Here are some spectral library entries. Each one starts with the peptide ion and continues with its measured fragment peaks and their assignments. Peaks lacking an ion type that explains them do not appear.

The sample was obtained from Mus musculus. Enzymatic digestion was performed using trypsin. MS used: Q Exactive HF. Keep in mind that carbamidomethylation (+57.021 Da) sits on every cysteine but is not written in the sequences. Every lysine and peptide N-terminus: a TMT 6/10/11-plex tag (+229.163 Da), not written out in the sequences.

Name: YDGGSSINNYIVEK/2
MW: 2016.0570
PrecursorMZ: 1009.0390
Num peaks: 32
136.08 88 Imm-Y
229.09 35 internal NN
230.17 999 tag ion
365.24 155 a1
376.28 456 y1
392.16 49 internal NNY
393.23 229 b1
487.31 34 y2-H2O
505.24 20 internal INNY
505.32 209 y2
508.26 936 b2
565.28 30 b3
604.39 214 y3
622.30 32 b4
681.34 25 a5
709.34 40 b5
717.47 96 y4
768.37 32 a6
778.36 40 b6-H2O
796.37 92 b6
880.54 50 y5
881.46 38 a7
909.46 50 b7
994.58 34 y6
1023.50 61 b8
1108.62 42 y7
1137.54 87 b9
1272.61 40 a10
1300.60 58 b10
1413.69 29 b11
1492.79 17 y12-NH3
1509.81 48 y12
Match confidence: confident

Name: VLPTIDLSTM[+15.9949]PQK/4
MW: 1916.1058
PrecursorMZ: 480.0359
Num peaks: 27
183.11 33 internal LS-H2O
198.12 24 internal PQ-CO
201.12 238 internal LS
226.12 49 internal PQ
229.12 143 internal ID
230.17 442 tag ion
249.09 24 internal TM[+15.9949]
292.68 46 y3-NH3^2
301.20 143 y3^2
301.24 202 a1
329.24 599 b1
342.72 50 y4-CH4SO^2
374.72 21 y4^2
376.28 483 y1
414.33 76 a2
427.22 24 internal PTID
442.32 999 b2
487.31 113 y2-NH3
504.34 206 y2
539.38 39 b3
601.39 776 y3
612.43 81 a4
622.41 229 b4-H2O
640.42 323 b4
684.43 48 y4-CH4SO
850.53 89 b6-H2O
868.54 92 b6
Match confidence: confident

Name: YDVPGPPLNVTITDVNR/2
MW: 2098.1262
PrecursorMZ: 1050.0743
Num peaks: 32
136.08 27 Imm-Y
155.08 44 internal PG
158.09 26 y1-NH3
175.12 98 y1
230.17 425 tag ion
252.13 24 internal PGP
272.14 29 y2-NH3
289.16 21 y2
325.19 28 internal PLN
365.24 64 a1
388.23 185 y3
393.23 80 b1
422.24 51 internal PPLN
462.27 33 internal PGPPL
503.26 28 y4
508.26 999 b2
521.31 28 internal PPLNV
576.32 28 internal PGPPLN
579.33 94 a3
604.30 24 y5
607.33 151 b3
761.41 74 b5
818.44 40 y7
1031.55 23 y9
1241.69 31 y11
1338.74 28 y12
1395.77 28 y13
1396.77 30 y13 isotope
1492.81 108 y14
1493.82 139 y14 isotope
1591.87 22 y15
1592.88 34 y15 isotope
Match confidence: confident

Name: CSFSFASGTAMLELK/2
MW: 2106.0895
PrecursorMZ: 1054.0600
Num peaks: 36
120.08 94 Imm-F
230.17 999 tag ion
362.21 222 a1
376.28 537 y1
390.20 322 b1
449.24 143 a2
477.23 237 b2
489.36 335 y2
596.31 200 a3
618.40 181 y3
624.30 205 b3
683.34 95 a4
693.32 83 b4-H2O
711.33 351 b4
731.49 117 y4
830.41 147 a5
840.39 72 b5-H2O
858.40 251 b5
862.53 87 y5
901.45 44 a6
929.44 208 b6
933.57 68 y6
988.48 39 a7
1016.47 98 b7
1034.62 35 y7
1073.50 54 b8
1091.64 54 y8
1146.55 42 a9
1156.53 45 b9-H2O
1174.54 100 b9
1178.67 78 y9
1227.57 37 b10-H2O
1245.58 124 b10
1249.71 51 y10
1376.62 70 b11
1618.75 39 b13
Match confidence: confident